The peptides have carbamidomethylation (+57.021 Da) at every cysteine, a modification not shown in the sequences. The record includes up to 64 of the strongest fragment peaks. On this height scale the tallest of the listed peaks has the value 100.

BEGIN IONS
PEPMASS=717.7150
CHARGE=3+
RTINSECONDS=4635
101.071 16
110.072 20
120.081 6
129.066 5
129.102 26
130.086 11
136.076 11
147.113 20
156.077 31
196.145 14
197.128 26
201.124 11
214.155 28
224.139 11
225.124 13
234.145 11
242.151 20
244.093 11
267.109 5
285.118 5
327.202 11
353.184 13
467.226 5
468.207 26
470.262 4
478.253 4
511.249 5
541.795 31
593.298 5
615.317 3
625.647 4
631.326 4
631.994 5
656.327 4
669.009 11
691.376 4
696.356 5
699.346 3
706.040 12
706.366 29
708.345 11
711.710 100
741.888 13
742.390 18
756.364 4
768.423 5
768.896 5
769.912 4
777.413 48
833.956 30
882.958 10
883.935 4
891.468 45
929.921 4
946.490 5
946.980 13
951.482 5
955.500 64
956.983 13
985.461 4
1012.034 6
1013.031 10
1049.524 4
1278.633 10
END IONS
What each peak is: 147.113 (y1), 234.145 (y2), 541.795 (y9^2), 691.376 (y12^2), 741.888 (y13^2), 777.413 (y14^2), 833.956 (y15^2), 891.468 (y16^2), 955.500 (y17^2), 1012.034 (y18^2), 242.151 (b2), 129.102 (y1-18), 130.086 (y1-17), 768.896 (y14-17^2), 882.958 (y16-17^2), 946.490 (y17-18^2), 946.980 (y17-17^2), 224.139 (b2-18), 225.124 (b2-17), 353.184 (b3-17), 467.226 (b4-18), 468.207 (b4-17), 101.071 (a1), 214.155 (a2), 711.710 (precursor-18^3), 244.093 (int. QD), 267.109 (int. HE), 470.262 (int. LQDI), 110.072 (imm(H)), 742.390 (y13^2 iso1)
Plausible peptides:
#1 QLQDIATLADQRRAAHESK, 99%
Mods: none; Formula: C89H151N31O31; Calculated mass: 2150.1192 Da; Precursor error: +1.8 ppm; Intensity explained: 68%; Protein: Importin-7 (IPO7, O95373); Species: Homo sapiens; Observed mass: 2150.123 Da

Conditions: The sample originates from Homo sapiens. Recorded for this sample: method: Q Exactive, LC-MS/MS. Enzyme: trypsin. Fragment ions were generated by HCD.